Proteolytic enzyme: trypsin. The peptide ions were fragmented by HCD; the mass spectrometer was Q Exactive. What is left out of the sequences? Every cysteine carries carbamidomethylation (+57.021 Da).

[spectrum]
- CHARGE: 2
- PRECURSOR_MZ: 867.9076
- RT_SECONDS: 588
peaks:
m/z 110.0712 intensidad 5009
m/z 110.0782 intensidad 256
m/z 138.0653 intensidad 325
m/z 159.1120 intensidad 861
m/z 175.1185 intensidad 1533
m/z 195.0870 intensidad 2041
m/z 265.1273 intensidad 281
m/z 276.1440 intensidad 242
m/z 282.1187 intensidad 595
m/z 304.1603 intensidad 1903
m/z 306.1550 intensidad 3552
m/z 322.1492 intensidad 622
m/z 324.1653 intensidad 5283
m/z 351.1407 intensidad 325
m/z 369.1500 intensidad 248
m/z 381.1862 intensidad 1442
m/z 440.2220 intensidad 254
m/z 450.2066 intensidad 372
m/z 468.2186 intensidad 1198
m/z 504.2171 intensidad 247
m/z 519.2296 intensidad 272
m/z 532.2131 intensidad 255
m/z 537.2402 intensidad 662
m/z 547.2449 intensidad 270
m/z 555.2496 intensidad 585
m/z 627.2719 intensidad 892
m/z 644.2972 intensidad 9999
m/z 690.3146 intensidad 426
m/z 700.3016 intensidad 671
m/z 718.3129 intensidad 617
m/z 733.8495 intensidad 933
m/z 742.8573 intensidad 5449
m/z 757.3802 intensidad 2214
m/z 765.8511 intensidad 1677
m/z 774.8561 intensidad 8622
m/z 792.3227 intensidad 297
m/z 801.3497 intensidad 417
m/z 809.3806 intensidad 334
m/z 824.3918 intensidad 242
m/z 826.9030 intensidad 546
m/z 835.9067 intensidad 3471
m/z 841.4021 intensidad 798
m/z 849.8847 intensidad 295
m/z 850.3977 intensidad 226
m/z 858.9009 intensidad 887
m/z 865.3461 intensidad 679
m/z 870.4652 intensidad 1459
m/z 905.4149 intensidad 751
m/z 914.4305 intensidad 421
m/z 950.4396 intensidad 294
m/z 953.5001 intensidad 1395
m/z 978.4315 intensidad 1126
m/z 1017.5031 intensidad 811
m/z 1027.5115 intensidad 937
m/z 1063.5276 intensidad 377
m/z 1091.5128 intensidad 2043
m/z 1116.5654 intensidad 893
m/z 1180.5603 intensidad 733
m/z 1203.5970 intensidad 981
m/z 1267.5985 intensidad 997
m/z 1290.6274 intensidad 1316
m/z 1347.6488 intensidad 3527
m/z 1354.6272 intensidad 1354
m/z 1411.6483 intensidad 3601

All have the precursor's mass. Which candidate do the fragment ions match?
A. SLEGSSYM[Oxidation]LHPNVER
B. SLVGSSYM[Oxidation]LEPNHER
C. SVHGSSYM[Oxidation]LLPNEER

Selected: C, SVHGSSYM[Oxidation]LLPNEER. The counts of b and y ions that match are 3 for A, 5 for B and 21 for C.

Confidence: confident
Assigned peaks: y1+ (175.1185), y2+ (304.1603), y4+ (547.2449), y5+ (644.2972), y6+ (757.3802), y7+ (870.4652), y8+ (1017.5031), y9+ (1180.5603), y10+ (1267.5985), y11+ (1354.6272), y12+ (1411.6483), y13++ (774.8561), y14++ (824.3918), b3+ (324.1653), b4+ (381.1862), b5+ (468.2186), b6+ (555.2496), b7+ (718.3129), b8+ (865.3461), b9+ (978.4315), b10+ (1091.5128), y5-NH3+ (627.2719), y8-CH4SO+ (953.5001), y9-CH4SO+ (1116.5654), y10-CH4SO+ (1203.5970), y11-CH4SO+ (1290.6274), y12-CH4SO+ (1347.6488), y13-CH4SO++ (742.8573), y13-H2O++ (765.8511), b3-H2O+ (306.1550), b5-H2O+ (450.2066), b6-H2O+ (537.2402), b7-H2O+ (700.3016), b8-CH4SO+ (801.3497), b9-CH4SO+ (914.4305), b10-CH4SO+ (1027.5115), a2+ (159.1120), a5+ (440.2220), a7+ (690.3146), a9+ (950.4396), p-CH4SO++ (835.9067), p-H2O++ (858.9009), internal-HG (195.0870), internal-HGS (282.1187), internal-HGSS (369.1500), imm(H) (110.0712)